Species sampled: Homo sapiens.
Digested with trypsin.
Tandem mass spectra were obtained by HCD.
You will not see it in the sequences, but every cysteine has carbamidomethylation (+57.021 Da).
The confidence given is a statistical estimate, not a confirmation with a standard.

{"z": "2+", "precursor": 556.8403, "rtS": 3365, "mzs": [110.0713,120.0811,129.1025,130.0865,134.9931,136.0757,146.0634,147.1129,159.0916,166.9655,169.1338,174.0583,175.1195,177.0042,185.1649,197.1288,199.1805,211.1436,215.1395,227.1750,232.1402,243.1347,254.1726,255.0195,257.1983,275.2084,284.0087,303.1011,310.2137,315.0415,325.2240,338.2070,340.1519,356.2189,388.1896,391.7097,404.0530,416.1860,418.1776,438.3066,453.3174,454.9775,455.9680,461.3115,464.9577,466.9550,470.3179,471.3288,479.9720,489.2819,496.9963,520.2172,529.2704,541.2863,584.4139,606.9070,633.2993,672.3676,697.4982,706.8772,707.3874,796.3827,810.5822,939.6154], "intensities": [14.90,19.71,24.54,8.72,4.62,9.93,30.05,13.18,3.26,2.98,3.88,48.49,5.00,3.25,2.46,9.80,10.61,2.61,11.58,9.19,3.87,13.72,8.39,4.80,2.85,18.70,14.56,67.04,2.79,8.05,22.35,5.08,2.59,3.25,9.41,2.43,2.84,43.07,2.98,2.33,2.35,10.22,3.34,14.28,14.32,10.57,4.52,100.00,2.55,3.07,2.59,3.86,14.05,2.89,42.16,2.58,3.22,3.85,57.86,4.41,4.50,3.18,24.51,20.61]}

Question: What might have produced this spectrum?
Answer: [Acetyl]-MELLIPVKK
Confidence: 99%

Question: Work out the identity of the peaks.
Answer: 129.1025 (y1-18); 130.0865 (y1-17); 146.0634 (a1); 147.1129 (y1); 169.1338 (internal PV-28); 174.0583 (b1); 197.1288 (internal PV); 199.1805 (internal LL-28); 211.1436 (internal IP); 215.1395 (internal EL-28); 227.1750 (internal LL); 243.1347 (internal EL); 257.1983 (y2-18); 275.2084 (y2); 303.1011 (b2); 310.2137 (internal IPV); 325.2240 (internal PVK); 338.2070 (internal ELL-18); 356.2189 (internal ELL); 388.1896 (a3); 416.1860 (b3); 438.3066 (internal IPVK); 453.3174 (y4-18); 461.3115 (y8-18(2+)); 470.3179 (y8(2+)); 471.3288 (y4); 529.2704 (b4); 584.4139 (y5); 697.4982 (y6); 810.5822 (y7)

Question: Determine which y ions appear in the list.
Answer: y1, y2, y4, y5, y6, y7 and y8.

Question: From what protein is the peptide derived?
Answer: Serine/threonine-protein kinase PDIK1L (PDIK1L, Q8N165), residues 289 to 297.

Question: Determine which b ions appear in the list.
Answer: b1, b2, b3 and b4.

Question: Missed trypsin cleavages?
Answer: After K8; 1 in total.